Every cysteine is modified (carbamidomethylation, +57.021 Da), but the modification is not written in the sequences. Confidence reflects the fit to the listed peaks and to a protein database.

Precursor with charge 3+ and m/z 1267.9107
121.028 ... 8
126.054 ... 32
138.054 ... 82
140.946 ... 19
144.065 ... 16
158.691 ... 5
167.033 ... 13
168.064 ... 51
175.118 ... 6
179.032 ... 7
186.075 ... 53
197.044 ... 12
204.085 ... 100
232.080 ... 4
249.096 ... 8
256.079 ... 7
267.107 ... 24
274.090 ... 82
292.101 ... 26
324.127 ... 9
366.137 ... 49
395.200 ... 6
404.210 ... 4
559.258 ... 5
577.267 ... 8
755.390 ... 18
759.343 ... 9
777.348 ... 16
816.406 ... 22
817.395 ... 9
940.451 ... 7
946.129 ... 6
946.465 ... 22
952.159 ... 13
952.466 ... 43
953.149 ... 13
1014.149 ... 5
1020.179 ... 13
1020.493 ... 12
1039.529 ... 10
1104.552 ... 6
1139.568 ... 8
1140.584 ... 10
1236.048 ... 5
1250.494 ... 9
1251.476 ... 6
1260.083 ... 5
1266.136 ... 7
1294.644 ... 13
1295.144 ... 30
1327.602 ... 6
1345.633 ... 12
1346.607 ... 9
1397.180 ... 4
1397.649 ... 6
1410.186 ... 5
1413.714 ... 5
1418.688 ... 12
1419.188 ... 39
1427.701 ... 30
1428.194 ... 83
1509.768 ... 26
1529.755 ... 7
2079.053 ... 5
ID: unknown
Measured neutral mass: 3800.710 Da

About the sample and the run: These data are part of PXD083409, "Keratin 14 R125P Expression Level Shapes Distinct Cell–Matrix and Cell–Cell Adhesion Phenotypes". The sample material stems from Homo sapiens. Sample details: material: integrin adhesion complexes from keratinocytes; time: 72 h culture; extract: DTBP-crosslinked integrin adhesion complex isolation, in-gel trypsin digestion. Digestion of the proteins employed trypsin. Tandem mass spectra were obtained on Q Exactive HF.